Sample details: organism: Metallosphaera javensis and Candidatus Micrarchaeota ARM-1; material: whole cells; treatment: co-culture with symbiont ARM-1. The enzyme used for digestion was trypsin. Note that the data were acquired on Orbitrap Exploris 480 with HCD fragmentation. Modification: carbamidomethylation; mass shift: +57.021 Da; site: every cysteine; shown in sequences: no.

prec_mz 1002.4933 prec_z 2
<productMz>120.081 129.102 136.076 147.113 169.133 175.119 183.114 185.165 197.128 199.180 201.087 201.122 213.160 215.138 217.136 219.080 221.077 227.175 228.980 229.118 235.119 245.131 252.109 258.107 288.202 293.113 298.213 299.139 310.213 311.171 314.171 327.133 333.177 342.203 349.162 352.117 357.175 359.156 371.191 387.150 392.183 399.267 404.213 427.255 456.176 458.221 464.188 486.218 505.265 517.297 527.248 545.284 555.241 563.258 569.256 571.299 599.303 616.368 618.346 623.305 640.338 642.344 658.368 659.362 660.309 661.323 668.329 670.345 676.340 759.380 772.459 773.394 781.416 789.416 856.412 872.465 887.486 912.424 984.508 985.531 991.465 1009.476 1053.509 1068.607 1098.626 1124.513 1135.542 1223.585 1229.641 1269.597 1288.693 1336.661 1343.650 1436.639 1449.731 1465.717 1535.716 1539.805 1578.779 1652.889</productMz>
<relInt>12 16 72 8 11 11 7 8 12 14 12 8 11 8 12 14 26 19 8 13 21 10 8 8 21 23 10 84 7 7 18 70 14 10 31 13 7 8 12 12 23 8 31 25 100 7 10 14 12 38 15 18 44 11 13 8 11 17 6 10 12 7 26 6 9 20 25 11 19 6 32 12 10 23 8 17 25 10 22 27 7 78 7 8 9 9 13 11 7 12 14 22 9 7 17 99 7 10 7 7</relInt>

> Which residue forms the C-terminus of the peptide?
Residue: aspartate (D).

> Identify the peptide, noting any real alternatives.
* YYEVILVDPHNPVIMSD 99%

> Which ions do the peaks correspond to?
221.077 = y2 | 352.117 = y3 | 661.323 = y6 | 912.424 = y8 | 1009.476 = y9 | 1124.513 = y10 | 1223.585 = y11 | 1336.661 = y12 | 1449.731 = y13 | 327.133 = b2 | 456.176 = b3 | 555.241 = b4 | 668.329 = b5 | 781.416 = b6 | 1229.641 = b10 | 1343.650 = b11 | 1539.805 = b13 | 1652.889 = b14 | 991.465 = y9-H2O | 660.309 = y12-NH3^2+ | 299.139 = a2 | 527.248 = a4 | 640.338 = a5 | 310.213 = int(PVI) | 311.171 = int(NPV) | 342.203 = int(EVI) | 349.162 = int(PHN) | 392.183 = int(YEV) | 464.188 = int(DPHN) | 505.265 = int(YEVI) | 545.284 = int(PHNPV) | 658.368 = int(PHNPVI) | 136.076 = Y immonium